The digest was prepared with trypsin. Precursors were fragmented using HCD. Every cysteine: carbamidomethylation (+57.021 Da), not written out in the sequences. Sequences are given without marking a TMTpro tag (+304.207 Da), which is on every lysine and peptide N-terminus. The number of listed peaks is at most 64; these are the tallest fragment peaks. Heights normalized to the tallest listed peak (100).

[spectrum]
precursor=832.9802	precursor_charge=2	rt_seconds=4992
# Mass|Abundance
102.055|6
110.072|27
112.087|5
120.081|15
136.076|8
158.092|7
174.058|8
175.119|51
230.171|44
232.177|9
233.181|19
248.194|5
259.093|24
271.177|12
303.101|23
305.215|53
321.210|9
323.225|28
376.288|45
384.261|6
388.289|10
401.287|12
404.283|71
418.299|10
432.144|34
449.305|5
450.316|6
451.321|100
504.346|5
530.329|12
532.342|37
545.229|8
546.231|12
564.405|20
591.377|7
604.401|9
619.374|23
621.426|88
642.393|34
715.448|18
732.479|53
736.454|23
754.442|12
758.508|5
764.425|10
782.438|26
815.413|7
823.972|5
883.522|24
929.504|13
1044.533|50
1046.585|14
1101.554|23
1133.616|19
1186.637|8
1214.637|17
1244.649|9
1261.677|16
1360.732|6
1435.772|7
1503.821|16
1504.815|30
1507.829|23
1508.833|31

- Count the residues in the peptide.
  9 residues long.

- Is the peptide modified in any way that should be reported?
  Negative.

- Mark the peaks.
  y1 +K = 451.32 | y2 +I = 564.41 | y3 +G = 621.43 | y4 +D = 736.45 | y5 +F = 883.52 | y6 +Y = 1046.59 | y7 +S = 1133.62 | y8 +Q = 1261.68 | b1 +V = 404.28 | b2 +Q = 532.34 | b3 +S = 619.37 | b4 +Y = 782.44 | b5 +F = 929.50 | b6 +D = 1044.53 | b7 +G = 1101.55 | b8 +I = 1214.64 | y3-NH3 = 604.40 | y8-NH3 = 1244.65 | b4-H2O = 764.43 | a1 = 376.29 | a2 = 504.35 | a3 = 591.38 | a4 = 754.44 | a8 = 1186.64 | parent-H2O++ = 823.97 | Imm-F = 120.08 | Imm-Y = 136.08 | intact tag = 305.22

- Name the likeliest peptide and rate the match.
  {"VQSYFDGIK": "99%"}

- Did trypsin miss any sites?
  None were missed.

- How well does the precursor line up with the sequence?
  Expected m/z 832.9788; deviation +1.7 ppm.